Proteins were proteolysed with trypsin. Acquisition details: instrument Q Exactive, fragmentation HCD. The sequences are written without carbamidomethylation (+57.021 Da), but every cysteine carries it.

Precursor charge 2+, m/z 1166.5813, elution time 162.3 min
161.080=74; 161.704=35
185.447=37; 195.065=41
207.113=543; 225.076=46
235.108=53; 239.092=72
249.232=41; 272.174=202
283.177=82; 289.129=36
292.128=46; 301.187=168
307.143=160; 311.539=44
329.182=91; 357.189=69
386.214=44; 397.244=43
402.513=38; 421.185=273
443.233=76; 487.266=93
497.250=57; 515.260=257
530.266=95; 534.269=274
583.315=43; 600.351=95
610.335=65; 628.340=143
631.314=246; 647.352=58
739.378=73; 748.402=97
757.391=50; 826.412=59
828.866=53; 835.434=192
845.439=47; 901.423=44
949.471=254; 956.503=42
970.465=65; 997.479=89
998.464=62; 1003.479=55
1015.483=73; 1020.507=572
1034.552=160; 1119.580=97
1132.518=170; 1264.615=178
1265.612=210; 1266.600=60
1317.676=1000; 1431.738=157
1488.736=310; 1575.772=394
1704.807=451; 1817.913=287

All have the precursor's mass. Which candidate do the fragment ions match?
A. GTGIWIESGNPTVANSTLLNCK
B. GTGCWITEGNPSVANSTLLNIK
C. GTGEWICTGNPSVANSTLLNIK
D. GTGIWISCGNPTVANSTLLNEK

Answer: A
Matched b and y ion counts: 20 for A, 0 for B, 0 for C and 5 for D.

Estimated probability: 99%
Assignments:
a4	301.19
y2	307.14
b4	329.18
int GIW	357.19
y3	421.19
a5	487.27
b5-H2O	497.25
b5	515.26
y4	534.27
a6	600.35
b6-H2O	610.34
b6	628.34
y5	647.35
b7-H2O	739.38
y6	748.40
b7	757.39
b8-H2O	826.41
y7	835.43
y8	949.47
b10-H2O	997.48
b10-NH3	998.46
y9-NH3	1003.48
b10	1015.48
y9	1020.51
y10	1119.58
y12	1317.68
y13	1431.74
y14	1488.74
y15	1575.77
y16	1704.81
y17	1817.91